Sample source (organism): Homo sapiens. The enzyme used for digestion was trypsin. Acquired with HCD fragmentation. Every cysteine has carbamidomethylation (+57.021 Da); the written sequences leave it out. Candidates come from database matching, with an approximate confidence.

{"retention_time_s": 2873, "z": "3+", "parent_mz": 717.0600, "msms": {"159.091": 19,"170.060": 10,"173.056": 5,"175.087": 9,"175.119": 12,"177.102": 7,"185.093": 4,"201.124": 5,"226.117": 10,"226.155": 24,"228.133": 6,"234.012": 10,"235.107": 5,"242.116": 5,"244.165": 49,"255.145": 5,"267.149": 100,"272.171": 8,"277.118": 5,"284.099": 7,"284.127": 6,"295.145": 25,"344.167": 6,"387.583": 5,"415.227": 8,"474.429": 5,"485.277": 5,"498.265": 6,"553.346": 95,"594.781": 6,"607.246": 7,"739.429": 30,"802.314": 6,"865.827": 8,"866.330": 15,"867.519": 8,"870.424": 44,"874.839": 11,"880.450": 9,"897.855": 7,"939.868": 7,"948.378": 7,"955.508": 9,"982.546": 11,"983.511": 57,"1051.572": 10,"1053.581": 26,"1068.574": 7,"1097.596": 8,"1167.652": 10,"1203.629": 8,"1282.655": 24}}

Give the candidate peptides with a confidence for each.
(carb)-GSRPQGPFLIADKWPALPR
Assignment confidence: secure, 99%

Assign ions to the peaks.
y5+ 553.346, b9+ 983.511, b8+ 870.424, y6+ 739.429, y9+ 1053.581, b12+ 1282.655, immonium W 159.091, y1+ 175.119, y8+ 982.546, internal PQ 226.117, a9+ 955.508, y2+ 272.171, y7+ 867.519, b3+ 344.167, y2-NH3+ 255.145